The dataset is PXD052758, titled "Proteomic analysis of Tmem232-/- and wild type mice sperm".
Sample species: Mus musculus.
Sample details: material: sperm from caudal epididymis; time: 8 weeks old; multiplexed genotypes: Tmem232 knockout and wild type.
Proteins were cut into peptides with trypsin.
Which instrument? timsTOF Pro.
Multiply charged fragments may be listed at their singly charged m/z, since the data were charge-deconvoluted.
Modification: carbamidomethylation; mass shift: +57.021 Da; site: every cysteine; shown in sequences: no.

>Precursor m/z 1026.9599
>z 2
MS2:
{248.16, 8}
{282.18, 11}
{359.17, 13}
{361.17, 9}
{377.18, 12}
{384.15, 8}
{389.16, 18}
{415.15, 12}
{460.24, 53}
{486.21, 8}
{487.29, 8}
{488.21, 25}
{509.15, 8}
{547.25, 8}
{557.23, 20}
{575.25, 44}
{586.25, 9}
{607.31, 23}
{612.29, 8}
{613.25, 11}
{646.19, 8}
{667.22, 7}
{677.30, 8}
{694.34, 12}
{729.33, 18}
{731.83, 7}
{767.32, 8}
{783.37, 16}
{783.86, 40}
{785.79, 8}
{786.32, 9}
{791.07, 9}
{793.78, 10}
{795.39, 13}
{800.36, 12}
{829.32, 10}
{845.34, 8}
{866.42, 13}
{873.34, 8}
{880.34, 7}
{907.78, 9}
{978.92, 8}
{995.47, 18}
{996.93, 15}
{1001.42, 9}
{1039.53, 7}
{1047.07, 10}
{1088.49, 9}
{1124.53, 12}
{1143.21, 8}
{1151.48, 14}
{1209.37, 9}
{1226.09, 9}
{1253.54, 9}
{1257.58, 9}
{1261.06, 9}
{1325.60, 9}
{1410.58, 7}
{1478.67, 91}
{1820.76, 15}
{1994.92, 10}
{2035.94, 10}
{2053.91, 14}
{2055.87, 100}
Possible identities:
1. [Gln->pyro-Glu]-QFTQSPGAEEEATSFPDTK - very strong
Modifications: cyclisation to pyroglutamate on the N-terminus; Molecular formula: C89H129N21O35; Precursor error: +4.5 ppm; Intensity explained: 43%; Bond coverage: 12 of 18; Protein match: Synemin (Synm, Q70IV5); Location: 651-669; Protein's organism: Mus musculus; Measured neutral mass: 2051.905 Da; Residues the ladder does not order: Q1-Q4, P6-G7, P16-D17, T18-K19
Fragment matches: 248.16 -> y2 | 377.18 -> internal FTQ | 460.24 -> y4 | 488.21 -> b4 | 547.25 -> a5 | 557.23 -> b5-18 | 575.25 -> b5 | 607.31 -> y5 | 677.30 -> y6-17 | 694.34 -> y6 | 729.33 -> b7 | 783.37 -> y15^2 | 795.39 -> y7 | 800.36 -> b8 | 866.42 -> y8 | 995.47 -> y9 | 1124.53 -> y10 | 1253.54 -> y11 | 1478.67 -> y14